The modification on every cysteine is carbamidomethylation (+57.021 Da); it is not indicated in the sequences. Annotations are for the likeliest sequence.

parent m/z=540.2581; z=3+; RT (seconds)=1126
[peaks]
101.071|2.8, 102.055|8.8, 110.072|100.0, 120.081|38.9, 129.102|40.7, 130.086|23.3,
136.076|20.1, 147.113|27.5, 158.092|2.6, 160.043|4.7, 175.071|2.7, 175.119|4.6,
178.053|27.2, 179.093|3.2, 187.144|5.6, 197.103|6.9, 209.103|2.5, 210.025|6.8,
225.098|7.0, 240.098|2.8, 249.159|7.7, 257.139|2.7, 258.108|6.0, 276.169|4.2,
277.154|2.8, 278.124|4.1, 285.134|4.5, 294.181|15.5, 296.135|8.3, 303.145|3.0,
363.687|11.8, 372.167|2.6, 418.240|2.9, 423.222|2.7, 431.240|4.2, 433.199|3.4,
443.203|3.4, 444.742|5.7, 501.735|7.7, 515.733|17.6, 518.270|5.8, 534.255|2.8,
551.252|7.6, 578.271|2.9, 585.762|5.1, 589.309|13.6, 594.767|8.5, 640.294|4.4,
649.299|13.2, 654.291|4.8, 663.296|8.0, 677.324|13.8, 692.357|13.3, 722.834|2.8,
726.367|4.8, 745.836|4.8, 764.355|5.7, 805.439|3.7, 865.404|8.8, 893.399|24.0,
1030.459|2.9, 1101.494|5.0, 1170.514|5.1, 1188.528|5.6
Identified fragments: 147.11 = y1 +K, 294.18 = y2 +F, 431.24 = y3 +H, 518.27 = y4 +S, 589.31 = y5 +A, 726.37 = y6 +H, 363.69 = y6²⁺, 277.15 = b2 +YI, 677.32 = b5 +RED, 764.36 = b6 +S, 893.40 = b7 +E, 1030.46 = b8 +H, 515.73 = b8²⁺, 1101.49 = b9 +A, 551.25 = b9²⁺, 1188.53 = b10 +S, 594.77 = b10²⁺, 663.30 = b11²⁺ +H, 129.10 = y1-H2O, 130.09 = y1-NH3, 276.17 = y2-H2O, 1170.51 = b10-H2O, 585.76 = b10-H2O²⁺, 654.29 = b11-H2O²⁺, 249.16 = a2, 865.40 = a7, 534.26 = precursor-H2O³⁺, 197.10 = int(SH-CO), 209.10 = int(HA), 225.10 = int(SH), 257.14 = int(HF-CO), 278.12 = int(HAS-H2O), 285.13 = int(HF), 296.14 = int(HAS), 372.17 = int(SHF), 443.20 = int(ASHF), 102.06 = E immonium, 110.07 = H immonium, 120.08 = F immonium, 136.08 = Y immonium
Likeliest peptide: YIREDSEHASHFK
Confidence in the match: 99%
Formula: C71H103N21O23; Bond coverage: 9 of 12; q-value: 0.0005; Observed mass: 1617.752 Da

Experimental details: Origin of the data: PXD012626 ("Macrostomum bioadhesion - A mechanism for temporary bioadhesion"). Species of origin: Macrostomum lignano. Recorded for this sample: strain: DV1; material: adhesive footprints. The peptides result from digestion with trypsin. Mass spectrometer: Q Exactive. Fragmentation method: HCD.